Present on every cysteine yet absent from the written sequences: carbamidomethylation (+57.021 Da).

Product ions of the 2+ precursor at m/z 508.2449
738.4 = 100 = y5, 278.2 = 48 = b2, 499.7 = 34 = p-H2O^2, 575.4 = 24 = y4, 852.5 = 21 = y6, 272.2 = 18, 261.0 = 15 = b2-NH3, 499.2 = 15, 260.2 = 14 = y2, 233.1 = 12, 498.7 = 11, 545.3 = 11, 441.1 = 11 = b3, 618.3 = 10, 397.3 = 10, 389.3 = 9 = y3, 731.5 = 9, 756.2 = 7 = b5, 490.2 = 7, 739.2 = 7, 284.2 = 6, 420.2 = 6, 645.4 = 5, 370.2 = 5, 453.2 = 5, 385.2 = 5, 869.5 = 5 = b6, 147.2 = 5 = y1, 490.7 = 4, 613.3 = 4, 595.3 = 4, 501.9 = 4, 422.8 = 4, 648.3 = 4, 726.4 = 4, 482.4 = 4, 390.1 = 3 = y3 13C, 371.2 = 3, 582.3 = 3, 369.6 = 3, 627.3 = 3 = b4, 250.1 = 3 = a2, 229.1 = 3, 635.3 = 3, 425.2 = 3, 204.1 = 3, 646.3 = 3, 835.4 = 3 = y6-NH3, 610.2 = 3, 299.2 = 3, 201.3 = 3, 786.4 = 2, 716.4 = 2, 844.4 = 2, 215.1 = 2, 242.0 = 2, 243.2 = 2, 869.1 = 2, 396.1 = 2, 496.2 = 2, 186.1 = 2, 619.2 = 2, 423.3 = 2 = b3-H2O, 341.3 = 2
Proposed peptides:
1. YNYWELK	0.99
Modified residues: none | Precursor error: -5.7 ppm | Matched intensity: 57% | Organism: Prymnesium parvum | Measured neutral mass: 1014.475 Da

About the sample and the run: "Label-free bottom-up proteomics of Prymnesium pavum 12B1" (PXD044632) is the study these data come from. Derived from Prymnesium parvum. Experimental condition: strain: 12B1; material: lyophilized cell pellet; extract: tryptic peptides (urea/SDS lysate). The sample was digested using trypsin. The measurements used Orbitrap Fusion as the mass spectrometer and CID for fragmentation. Fragment m/z values are accurate only to about 0.5.